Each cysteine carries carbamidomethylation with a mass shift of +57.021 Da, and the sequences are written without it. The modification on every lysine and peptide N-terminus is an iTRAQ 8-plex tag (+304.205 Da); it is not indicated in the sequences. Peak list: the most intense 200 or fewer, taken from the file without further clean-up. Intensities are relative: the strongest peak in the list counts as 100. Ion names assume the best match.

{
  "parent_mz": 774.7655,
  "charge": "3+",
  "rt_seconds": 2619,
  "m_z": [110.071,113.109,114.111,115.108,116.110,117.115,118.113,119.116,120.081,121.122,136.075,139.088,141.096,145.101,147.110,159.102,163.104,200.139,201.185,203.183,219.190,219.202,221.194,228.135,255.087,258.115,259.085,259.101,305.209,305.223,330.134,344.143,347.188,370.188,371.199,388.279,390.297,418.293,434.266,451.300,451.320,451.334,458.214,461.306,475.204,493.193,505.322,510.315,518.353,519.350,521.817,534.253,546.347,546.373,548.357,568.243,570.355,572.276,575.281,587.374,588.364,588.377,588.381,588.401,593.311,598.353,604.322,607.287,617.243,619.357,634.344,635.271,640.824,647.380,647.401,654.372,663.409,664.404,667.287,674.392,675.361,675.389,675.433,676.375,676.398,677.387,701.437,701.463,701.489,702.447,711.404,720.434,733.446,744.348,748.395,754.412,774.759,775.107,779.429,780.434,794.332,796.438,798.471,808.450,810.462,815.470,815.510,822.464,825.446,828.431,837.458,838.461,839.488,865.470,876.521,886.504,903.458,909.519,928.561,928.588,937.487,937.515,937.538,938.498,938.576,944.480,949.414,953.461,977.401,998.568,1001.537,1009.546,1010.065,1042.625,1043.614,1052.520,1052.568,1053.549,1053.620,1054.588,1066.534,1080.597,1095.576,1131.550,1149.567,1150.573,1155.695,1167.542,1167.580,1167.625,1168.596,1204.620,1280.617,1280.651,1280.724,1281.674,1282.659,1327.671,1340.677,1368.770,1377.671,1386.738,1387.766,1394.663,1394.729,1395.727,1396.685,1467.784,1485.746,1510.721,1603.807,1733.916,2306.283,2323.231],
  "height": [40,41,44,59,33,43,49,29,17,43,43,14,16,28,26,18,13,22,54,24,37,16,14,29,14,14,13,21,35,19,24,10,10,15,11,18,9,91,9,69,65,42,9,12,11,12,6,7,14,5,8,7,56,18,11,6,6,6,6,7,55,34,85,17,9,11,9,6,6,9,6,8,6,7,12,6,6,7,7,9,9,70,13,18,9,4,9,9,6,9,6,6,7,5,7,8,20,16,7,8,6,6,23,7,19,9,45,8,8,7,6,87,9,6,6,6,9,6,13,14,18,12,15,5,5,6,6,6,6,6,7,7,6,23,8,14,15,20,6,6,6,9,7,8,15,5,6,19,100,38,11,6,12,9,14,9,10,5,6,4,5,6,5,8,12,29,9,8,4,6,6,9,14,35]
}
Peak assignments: y1 = 451.32, y2 = 588.38, y3 = 701.46, y4 = 815.51, y5 = 928.59, y6 = 1042.63, y6++ = 521.82, y7 = 1155.70, b1 = 418.29, b2 = 546.35, b3 = 675.39, b4 = 838.46, b5 = 937.54, b6 = 1052.57, b7 = 1167.58, b8 = 1280.65, b9 = 1394.73, y4-NH3 = 798.47, y10-NH3 = 1467.78, y13-NH3++ = 944.48, b7-H2O = 1149.57, b9-NH3 = 1377.67, b11-H2O = 1603.81, a1 = 390.30, a2 = 518.35, a3 = 647.40, a4 = 810.46, int DDI = 344.14, int YVDD = 493.19, immonium H = 110.07, immonium Y = 136.08, tag reporter = 113.11, tag reporter = 114.11, tag reporter = 115.11, tag reporter = 116.11, tag reporter = 117.12, tag reporter = 118.11, tag reporter = 119.12, tag reporter = 121.12, b3 iso1 = 676.40, b7-H2O iso1 = 1150.57
Proposed sequence: LQEYVDDINLNIHK
Assignment confidence: 99%
Modified residues: only the fixed ones
Elemental formula: C90[13C]14H168N26[15N]2O31
Calculated monoisotopic mass: 2321.2841 Da
Error: -4.0 ppm
Cleavages seen: 13 of 13
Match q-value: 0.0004
Source protein: Acetylornithine deacetylase (Ahy_B05g079769, A0A444ZAW8)
Location: 306-319
Organism: Arachis hypogaea
Order not shown by the fragments: none

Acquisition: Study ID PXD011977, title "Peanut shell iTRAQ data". The origin of the sample is Arachis hypogaea. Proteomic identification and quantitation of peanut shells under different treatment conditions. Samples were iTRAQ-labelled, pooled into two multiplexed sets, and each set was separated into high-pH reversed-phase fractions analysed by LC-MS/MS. Conditions of this sample: run type: fraction series; material: shell; extract: high-pH reversed-phase peptide fraction; itraq channels: mixed treatment conditions. The proteins underwent trypsin digestion. Measurements were performed with TripleTOF 5600 as the instrument.